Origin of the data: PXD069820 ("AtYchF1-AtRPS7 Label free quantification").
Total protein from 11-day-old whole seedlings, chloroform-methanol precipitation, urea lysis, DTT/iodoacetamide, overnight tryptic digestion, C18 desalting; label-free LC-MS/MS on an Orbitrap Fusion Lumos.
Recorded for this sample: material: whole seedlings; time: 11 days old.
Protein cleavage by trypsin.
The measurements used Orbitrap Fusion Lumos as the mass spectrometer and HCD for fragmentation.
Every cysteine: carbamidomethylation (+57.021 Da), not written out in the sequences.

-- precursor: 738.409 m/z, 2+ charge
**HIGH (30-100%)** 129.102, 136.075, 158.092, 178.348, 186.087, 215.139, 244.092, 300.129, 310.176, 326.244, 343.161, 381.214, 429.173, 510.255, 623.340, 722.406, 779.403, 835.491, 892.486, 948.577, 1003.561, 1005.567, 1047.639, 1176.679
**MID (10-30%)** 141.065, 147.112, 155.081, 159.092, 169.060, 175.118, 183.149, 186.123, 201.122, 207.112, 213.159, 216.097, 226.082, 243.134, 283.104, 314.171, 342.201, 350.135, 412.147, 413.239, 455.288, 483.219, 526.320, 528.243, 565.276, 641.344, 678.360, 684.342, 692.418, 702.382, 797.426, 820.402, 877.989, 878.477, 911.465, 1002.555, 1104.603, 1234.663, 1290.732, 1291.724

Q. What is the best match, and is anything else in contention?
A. NANEVLLVIEAYK
Estimated probability: 0.99

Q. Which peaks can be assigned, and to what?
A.
- 147.11: y1
- 310.18: y2
- 381.21: y3
- 510.26: y4
- 623.34: y5
- 722.41: y6
- 835.49: y7
- 948.58: y8
- 1047.64: y9
- 1176.68: y10
- 1290.73: y11
- 186.09: b2
- 300.13: b3
- 429.17: b4
- 528.24: b5
- 129.10: y1-H2O
- 169.06: b2-NH3
- 283.10: b3-NH3
- 412.15: b4-NH3
- 158.09: a2
- 213.16: internal-VL
- 215.14: internal-IE-CO
- 216.10: internal-NE-CO
- 226.08: internal-NE-H2O
- 243.13: internal-IE
- 244.09: internal-NE
- 314.17: internal-IEA
- 326.24: internal-VLL
- 342.20: internal-EVL
- 343.16: internal-NEV
- 413.24: internal-VIEA
- 455.29: internal-EVLL
- 136.08: imm. Y